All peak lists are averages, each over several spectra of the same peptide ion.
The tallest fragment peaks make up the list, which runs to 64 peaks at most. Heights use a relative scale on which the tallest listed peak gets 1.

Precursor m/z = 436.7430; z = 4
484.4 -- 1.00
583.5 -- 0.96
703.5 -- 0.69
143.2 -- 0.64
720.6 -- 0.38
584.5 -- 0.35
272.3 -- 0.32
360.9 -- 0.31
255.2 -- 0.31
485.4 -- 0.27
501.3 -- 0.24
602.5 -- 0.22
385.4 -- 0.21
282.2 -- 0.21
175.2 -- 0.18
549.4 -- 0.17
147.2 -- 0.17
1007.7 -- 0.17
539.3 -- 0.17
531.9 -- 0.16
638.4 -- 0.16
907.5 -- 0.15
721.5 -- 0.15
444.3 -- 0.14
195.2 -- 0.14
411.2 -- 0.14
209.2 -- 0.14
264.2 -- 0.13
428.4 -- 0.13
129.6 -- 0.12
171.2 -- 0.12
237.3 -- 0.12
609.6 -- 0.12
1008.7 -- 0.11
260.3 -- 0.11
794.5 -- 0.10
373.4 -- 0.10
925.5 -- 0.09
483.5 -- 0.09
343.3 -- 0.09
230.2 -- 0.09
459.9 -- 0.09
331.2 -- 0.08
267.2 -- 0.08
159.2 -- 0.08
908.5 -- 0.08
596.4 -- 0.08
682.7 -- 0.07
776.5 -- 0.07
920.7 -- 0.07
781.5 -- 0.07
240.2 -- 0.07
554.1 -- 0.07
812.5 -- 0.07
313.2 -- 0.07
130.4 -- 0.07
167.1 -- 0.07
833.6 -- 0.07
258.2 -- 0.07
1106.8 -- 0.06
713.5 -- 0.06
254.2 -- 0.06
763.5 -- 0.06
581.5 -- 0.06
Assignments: 484.4 y4, 583.5 y5, 703.5 y6-17, 720.6 y6, 584.5 y5 isotope, 272.3 y2, 360.9 y6^2, 485.4 y4 isotope, 501.3 y13^3, 385.4 y3, 175.2 y1, 549.4 y15^3, 1007.7 y9, 638.4 b6, 721.5 y6 isotope, 1008.7 y9 isotope, 159.2 a2, 682.7 y12^2, 920.7 y8, 554.1 y10^2, 833.6 y7, 1106.8 y10, 254.2 y2-18, 581.5 b11^2
Possible sequences:
1. VSGHEQVSSLHVVIPR - 99%
Modifications: none | Matched intensity: 55%

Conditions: Source species: Zea mays. Precursors were fragmented using HCD. Expect fragment mass errors of up to 0.5 m/z.